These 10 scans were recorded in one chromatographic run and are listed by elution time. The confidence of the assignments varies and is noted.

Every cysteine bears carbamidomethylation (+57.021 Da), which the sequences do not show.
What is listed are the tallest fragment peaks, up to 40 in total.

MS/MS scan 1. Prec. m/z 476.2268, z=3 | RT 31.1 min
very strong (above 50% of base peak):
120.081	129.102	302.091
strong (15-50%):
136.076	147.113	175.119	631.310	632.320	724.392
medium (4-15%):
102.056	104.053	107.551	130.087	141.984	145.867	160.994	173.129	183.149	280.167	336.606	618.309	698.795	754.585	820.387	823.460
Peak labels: none made
Assignment: unassigned

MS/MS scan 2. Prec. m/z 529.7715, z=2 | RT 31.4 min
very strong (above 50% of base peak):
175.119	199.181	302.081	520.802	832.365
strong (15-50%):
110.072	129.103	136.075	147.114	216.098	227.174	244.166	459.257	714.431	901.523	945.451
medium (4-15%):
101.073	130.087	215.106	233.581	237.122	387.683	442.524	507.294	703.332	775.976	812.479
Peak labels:
- 147.114: y1
- 459.257: y4
- 703.332: y6
- 832.365: y7
- 945.451: y8
- 227.174: b2
- 129.103: y1-H2O
- 130.087: y1-NH3
- 199.181: a2
Assignment: ILEDEPQSK (95%)
PTMs: none | Backbone bonds with an ion: 5 of 8 | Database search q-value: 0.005 | Source protein: AraC family transcriptional regulator (BSQ49_10785, A0A3Q8CD98)

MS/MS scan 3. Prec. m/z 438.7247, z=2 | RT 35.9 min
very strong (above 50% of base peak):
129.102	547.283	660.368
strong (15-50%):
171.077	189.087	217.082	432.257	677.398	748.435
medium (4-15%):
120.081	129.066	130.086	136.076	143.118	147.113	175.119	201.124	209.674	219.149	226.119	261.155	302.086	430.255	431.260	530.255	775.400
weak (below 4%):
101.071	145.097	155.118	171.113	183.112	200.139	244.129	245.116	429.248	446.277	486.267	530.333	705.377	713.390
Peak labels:
- 147.113: y1
- 261.155: y2
- 660.368: y6
- 775.400: y7
- 217.082: b2
- 129.102: y1-H2O
- 130.086: y1-NH3
- 244.129: y2-NH3
- 189.087: a2
Assignment: TDANTLNK (70%)
Likely also present: KAFVGLNK, charge 2, m/z 438.77; its peaks: b2 200.139, y4 431.260, b4 446.277, y5 530.333, y6 677.398, y7 748.435

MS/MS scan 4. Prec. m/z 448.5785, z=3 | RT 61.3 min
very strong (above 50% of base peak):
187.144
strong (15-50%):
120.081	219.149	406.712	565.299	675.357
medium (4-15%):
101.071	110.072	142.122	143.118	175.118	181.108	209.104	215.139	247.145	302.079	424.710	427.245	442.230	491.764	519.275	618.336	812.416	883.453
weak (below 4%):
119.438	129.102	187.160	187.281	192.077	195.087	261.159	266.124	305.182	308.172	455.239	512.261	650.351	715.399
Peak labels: none made
Assignment: not identified

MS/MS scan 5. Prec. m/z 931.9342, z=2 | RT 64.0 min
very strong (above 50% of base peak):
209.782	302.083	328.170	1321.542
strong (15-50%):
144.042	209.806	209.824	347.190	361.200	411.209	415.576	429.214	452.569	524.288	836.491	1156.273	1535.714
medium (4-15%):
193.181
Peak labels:
- 347.190: y3
- 1535.714: y14
- 328.170: b3
- 429.214: b4
- 411.209: b4-H2O
- 524.288: b5-H2O
Assignment: MPVTIENDSNCAALAEK (60%)

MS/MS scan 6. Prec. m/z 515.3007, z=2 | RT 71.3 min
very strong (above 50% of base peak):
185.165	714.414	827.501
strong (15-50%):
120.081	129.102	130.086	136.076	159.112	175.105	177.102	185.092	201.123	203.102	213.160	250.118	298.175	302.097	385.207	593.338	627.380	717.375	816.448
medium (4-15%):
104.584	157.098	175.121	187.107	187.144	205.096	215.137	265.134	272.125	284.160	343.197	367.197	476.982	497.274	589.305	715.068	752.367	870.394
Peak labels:
- 175.121: y1
- 627.380: y5
- 714.414: y6
- 827.501: y7
- 203.102: b2
- 497.274: y4-NH3
- 185.092: b2-H2O
- 298.175: b3-H2O
- 385.207: b4-H2O
- 175.105: a2
- 187.144: internal-TL-CO
- 201.123: internal-LS
- 215.137: internal-TL
Assignment: TTLSIPIER (85%)
PTMs: none | Backbone bonds with an ion: 4 of 8 | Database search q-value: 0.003 | Source protein: YdbS-like PH domain-containing protein (BSQ49_00525, A0A3S6QRH7)

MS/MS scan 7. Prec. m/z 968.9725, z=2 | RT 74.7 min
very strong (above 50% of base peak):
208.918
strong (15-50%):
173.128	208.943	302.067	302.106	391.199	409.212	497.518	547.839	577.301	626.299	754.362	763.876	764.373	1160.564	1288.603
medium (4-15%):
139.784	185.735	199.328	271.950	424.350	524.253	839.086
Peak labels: none made
Assignment: not identified

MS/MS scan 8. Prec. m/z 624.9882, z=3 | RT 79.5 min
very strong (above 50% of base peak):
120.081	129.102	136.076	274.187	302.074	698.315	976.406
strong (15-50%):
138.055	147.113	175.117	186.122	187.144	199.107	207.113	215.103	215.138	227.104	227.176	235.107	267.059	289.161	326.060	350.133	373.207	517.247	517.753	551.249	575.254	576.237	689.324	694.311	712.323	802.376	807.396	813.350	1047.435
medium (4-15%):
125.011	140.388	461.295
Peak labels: none made
Assignment: unassigned

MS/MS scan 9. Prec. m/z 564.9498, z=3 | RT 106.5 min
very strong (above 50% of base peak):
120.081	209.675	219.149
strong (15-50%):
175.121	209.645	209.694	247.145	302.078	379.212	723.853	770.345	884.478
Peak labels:
- 175.121: y1
- 379.212: y3
- 770.345: y6
- 723.853: y12²⁺
- 247.145: b2
- 219.149: a2
- 120.081: immonium F
Assignment: VFPESLLHFEDFGR (85%)
PTMs: none | Backbone bonds with an ion: 4 of 13 | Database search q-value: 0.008 | Source protein: Malolactic enzyme (BSQ49_00010, A0A3S6QLT8)

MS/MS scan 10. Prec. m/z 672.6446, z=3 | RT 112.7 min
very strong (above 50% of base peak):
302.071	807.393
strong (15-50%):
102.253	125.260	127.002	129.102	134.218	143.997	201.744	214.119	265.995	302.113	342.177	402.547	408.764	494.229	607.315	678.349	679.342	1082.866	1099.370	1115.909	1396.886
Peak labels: none made
Assignment: no peptide assigned

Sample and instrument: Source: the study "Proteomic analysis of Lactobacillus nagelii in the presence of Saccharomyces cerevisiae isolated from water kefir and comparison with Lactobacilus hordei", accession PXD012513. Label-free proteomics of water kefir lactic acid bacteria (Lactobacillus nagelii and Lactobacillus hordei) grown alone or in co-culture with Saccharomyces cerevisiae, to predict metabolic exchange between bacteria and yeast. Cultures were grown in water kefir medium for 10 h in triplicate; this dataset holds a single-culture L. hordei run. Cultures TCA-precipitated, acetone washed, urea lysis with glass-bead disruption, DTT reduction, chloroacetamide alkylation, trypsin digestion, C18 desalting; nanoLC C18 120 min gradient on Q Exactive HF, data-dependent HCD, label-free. Digested with trypsin. The spectra come from Q Exactive HF, and fragmentation was by HCD.